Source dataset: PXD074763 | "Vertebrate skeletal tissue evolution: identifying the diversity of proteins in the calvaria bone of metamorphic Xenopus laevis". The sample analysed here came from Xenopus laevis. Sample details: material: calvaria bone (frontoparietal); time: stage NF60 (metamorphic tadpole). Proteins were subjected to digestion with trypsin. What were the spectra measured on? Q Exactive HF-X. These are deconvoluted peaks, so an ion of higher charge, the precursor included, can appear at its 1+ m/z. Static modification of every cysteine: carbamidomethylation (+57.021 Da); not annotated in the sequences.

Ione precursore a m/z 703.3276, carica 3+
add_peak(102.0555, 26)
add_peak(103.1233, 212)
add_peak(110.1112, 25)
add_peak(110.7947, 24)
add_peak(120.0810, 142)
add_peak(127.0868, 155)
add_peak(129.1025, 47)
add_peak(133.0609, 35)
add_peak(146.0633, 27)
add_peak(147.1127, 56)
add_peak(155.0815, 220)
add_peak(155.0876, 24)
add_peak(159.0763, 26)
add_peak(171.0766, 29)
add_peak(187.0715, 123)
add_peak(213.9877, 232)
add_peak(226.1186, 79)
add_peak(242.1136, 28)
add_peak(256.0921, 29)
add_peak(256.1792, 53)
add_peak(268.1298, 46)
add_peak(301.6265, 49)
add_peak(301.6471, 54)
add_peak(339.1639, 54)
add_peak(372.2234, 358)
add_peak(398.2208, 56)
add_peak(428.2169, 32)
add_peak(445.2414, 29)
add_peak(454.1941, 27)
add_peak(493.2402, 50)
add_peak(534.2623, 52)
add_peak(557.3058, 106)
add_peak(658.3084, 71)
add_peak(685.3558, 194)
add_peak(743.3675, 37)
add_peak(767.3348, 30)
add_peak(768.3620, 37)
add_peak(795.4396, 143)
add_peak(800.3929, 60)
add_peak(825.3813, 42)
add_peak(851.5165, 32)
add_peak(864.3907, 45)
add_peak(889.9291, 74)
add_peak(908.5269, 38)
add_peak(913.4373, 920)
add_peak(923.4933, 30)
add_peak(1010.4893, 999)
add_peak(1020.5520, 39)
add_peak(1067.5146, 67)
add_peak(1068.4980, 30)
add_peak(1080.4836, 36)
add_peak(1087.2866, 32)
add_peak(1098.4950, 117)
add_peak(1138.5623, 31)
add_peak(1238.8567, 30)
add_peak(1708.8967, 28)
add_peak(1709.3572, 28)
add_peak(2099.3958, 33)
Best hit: GESGPP[+15.9949]GPAGFAGPP[+15.9949]GADGQPGAK
Estimated probability: 0.35
Observed mass: 2106.961 Da
Fragment annotation: E immonium 102.0555; F immonium 120.0810; internal-GP-CO 127.0868; y1-H2O 129.1025; y1 147.1127; internal-GP 155.0815; a2 159.0763; internal-P[+15.9949]G 171.0766; b2 187.0715; internal-QP 226.1186; internal-SGP 242.1136; b3-H2O 256.0921; internal-GPP[+15.9949] 268.1298; y4 372.2234; internal-PP[+15.9949]GAD 454.1941; internal-PP[+15.9949]GPAG 493.2402; y12^2+ 534.2623; y6 557.3058; y8 743.3675; y9 800.3929; y10 913.4373; y11 1010.4893; y12 1067.5146; b13-H2O 1080.4836; b13 1098.4950; y13 1138.5623